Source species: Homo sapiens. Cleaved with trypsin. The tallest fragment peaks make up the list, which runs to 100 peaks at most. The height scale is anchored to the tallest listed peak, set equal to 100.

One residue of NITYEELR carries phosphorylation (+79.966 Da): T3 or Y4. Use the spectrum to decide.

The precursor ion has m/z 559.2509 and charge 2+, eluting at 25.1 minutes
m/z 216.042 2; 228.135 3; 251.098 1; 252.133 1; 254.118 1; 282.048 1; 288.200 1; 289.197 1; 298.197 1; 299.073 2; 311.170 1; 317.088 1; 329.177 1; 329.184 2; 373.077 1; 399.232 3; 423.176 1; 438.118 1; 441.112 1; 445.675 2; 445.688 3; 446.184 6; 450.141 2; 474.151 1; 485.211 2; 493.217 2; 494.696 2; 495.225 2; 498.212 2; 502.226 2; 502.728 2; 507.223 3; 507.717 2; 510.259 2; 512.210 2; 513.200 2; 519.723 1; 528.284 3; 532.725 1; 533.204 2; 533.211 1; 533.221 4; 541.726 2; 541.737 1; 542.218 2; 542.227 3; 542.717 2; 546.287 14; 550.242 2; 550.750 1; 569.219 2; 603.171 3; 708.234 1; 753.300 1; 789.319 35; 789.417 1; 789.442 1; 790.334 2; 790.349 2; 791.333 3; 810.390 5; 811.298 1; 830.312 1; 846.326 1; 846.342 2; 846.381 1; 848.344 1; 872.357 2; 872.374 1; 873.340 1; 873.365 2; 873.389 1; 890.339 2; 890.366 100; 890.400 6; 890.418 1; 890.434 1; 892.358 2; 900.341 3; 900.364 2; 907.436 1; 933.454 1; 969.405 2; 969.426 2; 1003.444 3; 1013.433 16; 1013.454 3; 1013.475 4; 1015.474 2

With the modification on Y4 there is a fit to b3 at 329.184 and y5 at 789.319; with it on T3 there is not. Y4 carries the modification: NITY[Phospho]EELR.

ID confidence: 99%
Fragment assignments: y2 at 288.200, y4 at 546.287, y5 at 789.319, y6 at 890.366, y6^2 at 445.688, y7 at 1003.444, y7^2 at 502.226, b2 at 228.135, b3 at 329.184, b6 at 830.312, y3-18 at 399.232, y4-18 at 528.284, y6-18 at 872.357, y6-17 at 873.340, y7-18^2 at 493.217, b3-18 at 311.170, prec-98^2 at 510.259, prec-18^2 at 550.242, int. Y[Phospho]E at 373.077, int. TY[Phospho]EE at 603.171, Imm-Y(ph) at 216.042, y7^2 isotope at 502.728